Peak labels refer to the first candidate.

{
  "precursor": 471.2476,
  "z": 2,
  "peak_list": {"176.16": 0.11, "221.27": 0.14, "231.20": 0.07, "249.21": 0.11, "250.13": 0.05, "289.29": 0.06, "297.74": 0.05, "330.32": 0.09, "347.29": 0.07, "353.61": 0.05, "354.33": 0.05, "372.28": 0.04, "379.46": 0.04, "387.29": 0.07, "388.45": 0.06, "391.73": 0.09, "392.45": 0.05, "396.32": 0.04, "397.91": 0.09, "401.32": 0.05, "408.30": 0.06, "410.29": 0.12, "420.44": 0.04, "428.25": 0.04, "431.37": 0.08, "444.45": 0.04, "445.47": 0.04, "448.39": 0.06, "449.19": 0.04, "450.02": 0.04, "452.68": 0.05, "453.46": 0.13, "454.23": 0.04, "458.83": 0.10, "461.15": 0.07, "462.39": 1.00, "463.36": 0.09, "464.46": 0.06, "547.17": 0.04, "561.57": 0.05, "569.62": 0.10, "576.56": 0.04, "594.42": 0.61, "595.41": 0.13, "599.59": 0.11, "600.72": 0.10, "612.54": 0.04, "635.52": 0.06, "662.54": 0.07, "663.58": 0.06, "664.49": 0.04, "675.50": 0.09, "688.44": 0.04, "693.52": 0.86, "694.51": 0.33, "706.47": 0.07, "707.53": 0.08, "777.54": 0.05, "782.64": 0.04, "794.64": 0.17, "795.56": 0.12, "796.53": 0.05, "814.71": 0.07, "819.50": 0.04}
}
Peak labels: [(431.37, "y3 +FHK"), (594.42, "y4 +Y"), (693.52, "y5 +V"), (794.64, "y6 +T"), (397.91, "y6^2"), (249.21, "b2 +FT"), (675.50, "y5-H2O"), (231.20, "b2-H2O"), (330.32, "b3-H2O"), (221.27, "a2"), (462.39, "p-H2O^2"), (595.41, "y4 M+1"), (694.51, "y5 M+1")]
ID: FTVYFHK [99%]
Mass error: -0.0 ppm
Explained intensity: 54%
Bond coverage: 4 of 6
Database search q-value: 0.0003

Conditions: Material from Selaginella moellendorffii was analysed. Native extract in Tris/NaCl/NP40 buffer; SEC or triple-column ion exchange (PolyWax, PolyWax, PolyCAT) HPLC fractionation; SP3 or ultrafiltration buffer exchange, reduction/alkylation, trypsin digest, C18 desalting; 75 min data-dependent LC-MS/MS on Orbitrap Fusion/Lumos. Conditions of this sample: run type: fraction series; material: green tissue; extract: native protein extract, size exclusion chromatography; fraction: SEC fraction 06. The protein sample was treated with trypsin for digestion. MS/MS acquired on Orbitrap Fusion Lumos. MS2 resolution: low (0.5 m/z tolerance).